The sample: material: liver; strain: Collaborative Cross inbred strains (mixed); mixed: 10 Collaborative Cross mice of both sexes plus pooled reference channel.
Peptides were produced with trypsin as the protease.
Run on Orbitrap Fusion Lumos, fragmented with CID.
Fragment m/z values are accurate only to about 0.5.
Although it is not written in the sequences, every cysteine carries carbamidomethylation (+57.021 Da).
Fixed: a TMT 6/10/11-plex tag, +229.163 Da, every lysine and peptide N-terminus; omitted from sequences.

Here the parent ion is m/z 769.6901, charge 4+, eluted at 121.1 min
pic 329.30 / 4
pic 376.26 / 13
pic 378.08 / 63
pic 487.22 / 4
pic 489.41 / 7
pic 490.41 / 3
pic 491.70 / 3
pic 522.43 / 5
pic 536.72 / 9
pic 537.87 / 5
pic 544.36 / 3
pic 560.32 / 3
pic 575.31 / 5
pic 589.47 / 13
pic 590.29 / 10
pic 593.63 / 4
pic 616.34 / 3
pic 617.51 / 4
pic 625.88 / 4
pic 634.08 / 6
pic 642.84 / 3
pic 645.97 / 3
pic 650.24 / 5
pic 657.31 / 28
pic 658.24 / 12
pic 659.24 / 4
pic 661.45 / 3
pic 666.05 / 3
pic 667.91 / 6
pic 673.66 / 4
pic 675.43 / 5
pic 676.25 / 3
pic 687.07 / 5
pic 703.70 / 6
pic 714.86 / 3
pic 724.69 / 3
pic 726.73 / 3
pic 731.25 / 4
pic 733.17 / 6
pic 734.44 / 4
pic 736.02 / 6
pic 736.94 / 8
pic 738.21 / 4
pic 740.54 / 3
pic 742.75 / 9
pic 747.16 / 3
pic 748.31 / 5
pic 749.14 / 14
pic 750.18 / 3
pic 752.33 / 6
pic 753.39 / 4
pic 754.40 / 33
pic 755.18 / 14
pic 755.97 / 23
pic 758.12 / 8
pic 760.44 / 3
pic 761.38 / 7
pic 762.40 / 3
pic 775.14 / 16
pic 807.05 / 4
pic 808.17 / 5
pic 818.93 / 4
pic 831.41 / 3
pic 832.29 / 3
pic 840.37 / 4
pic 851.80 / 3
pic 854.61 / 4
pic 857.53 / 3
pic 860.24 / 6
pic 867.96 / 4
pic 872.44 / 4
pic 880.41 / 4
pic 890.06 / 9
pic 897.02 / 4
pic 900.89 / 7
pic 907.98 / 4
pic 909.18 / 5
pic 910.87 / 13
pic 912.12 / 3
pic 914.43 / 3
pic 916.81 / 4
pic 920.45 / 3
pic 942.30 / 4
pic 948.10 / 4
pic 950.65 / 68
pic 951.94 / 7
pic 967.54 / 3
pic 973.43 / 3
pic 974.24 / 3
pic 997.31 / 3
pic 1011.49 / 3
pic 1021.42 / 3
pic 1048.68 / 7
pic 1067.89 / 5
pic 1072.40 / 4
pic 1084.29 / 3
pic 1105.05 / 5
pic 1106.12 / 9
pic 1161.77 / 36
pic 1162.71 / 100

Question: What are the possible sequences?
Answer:
1. GSEIEDLVLLDEEARPVNLPPALK | near certain, 99%

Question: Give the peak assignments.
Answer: {"y5^2": 378.08, "b19^2": 1161.77, "y5": 754.40, "y4": 657.31, "y1": 376.26, "y9^2": 589.47, "y4 13C": 658.24, "b8^2": 536.72, "y2": 489.41, "y3": 560.32, "b7": 973.43, "b4": 616.34, "y2 13C": 490.41}

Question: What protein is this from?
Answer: CDKN2A-interacting protein (Cdkn2aip, Q8BI72), residues 534 to 557.